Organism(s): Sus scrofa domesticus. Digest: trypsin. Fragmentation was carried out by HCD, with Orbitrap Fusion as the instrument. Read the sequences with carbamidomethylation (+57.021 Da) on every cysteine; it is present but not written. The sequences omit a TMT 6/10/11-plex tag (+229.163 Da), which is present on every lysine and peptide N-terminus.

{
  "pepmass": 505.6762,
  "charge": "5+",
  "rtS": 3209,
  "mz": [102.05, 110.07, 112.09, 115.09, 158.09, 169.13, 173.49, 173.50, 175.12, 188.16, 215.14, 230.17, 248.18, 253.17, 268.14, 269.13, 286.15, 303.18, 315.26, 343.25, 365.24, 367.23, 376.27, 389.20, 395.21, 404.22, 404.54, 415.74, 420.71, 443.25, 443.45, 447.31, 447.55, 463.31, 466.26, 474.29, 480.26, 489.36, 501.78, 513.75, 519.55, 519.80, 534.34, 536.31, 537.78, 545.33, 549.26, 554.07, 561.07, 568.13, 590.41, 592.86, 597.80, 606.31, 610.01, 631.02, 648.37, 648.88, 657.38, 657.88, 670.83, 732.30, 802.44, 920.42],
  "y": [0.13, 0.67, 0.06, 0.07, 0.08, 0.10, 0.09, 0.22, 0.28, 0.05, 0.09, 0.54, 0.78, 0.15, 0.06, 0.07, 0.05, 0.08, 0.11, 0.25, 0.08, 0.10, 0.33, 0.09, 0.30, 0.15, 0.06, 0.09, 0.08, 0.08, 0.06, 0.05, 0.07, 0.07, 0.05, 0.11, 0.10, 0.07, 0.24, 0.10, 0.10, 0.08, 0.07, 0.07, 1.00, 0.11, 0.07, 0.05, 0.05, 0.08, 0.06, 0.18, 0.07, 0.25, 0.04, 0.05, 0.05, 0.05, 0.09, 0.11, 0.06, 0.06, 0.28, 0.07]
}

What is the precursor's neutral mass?
2523.345 Da, calculated as (m/z − 1.00728) × 5.

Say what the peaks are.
{"102.05": "E immonium", "110.07": "H immonium", "112.09": "R-NH3 immonium", "158.09": "y_1-NH3", "175.12": "y_1", "230.17": "whole tag", "286.15": "y_2-NH3", "303.18": "y_2", "315.26": "a_1", "343.25": "b_1", "404.22": "y_3", "404.54": "b_8(3+)", "415.74": "b_5(2+)", "447.55": "b_9(3+)", "474.29": "b_2", "480.26": "b_6(2+)", "536.31": "y_9(2+)", "537.78": "b_7(2+)", "545.33": "b_3", "592.86": "y_10(2+)", "597.80": "b_8-NH3(2+)", "606.31": "b_8(2+)", "648.37": "y_11-H2O(2+)", "648.88": "y_11-H2O(2+) isotope", "657.38": "y_11(2+)", "657.88": "y_11(2+) isotope", "670.83": "b_9(2+)", "802.44": "y_7"}

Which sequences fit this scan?
* IMAEREDHELLRPVTTTQR: very high

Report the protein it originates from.
Titin (A0A480SN35), residues 26971 to 26989; it is shared, with other genes numbering 18.

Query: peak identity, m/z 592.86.
m/z: 592.86 | Ion: y_10(2+) | Description: the last 10 residues (LLRPVTTTQR), charge 2+

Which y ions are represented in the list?
y1, y2, y3, y7, y9, y10 and y11.